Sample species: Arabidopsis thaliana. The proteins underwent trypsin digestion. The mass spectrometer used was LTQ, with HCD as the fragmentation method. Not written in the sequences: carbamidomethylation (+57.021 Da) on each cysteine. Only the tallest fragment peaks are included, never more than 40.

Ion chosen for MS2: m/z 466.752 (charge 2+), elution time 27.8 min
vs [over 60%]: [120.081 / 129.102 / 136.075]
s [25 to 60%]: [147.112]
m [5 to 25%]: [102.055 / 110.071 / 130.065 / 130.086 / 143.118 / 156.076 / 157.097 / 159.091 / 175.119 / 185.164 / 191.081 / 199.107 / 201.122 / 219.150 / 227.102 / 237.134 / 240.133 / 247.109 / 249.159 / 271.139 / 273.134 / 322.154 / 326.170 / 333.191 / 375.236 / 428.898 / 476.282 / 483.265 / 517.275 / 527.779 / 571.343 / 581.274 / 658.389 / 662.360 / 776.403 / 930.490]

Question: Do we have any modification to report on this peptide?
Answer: Modifications to report: none.

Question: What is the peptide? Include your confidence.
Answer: GVNWTSIR (99%)

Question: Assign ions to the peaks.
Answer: 175.119 = y1, 375.236 = y3, 476.282 = y4, 662.360 = y5, 776.403 = y6, 157.097 = b2, 271.139 = b3, 129.102 = a2, 159.091 = Imm-W

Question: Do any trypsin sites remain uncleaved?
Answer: None present.

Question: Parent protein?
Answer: Chloroplast stem-loop binding protein of 41 kDa b, chloroplastic (CSP41B, Q9SA52), residues 201 to 208; it is shared, with other genes numbering 1.